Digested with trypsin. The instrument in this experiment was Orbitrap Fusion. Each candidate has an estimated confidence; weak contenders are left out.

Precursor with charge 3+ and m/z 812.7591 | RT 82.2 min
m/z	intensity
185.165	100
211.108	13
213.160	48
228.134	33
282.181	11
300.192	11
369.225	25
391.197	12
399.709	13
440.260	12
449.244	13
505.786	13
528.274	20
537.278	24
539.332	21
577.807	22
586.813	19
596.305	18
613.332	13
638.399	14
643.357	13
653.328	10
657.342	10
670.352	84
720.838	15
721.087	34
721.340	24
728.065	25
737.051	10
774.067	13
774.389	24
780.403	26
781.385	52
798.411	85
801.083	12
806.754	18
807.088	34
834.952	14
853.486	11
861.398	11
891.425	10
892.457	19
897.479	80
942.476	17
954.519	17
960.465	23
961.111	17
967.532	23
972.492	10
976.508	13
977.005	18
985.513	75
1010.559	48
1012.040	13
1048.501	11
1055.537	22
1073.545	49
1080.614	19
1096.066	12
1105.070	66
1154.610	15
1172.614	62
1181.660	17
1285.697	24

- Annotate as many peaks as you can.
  {"y3": 369.225, "y4": 440.260, "y5": 539.332, "y6": 638.399, "y8": 853.486, "y9": 967.532, "y10": 1080.614, "y11": 1181.660, "y18^2": 954.519, "y19^2": 1012.040, "y21^2": 1105.070, "y21^3": 737.051, "b2": 228.134, "y21-H2O^2": 1096.066, "b2-NH3": 211.108, "b17-NH3^2": 891.425, "p-H2O^3": 806.754, "p-NH3^3": 807.088, "TVV-H2O internal": 282.181, "TVV internal": 300.192}

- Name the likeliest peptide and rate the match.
  VQGEDGGKYLAHTLNNTVVAPPR - very high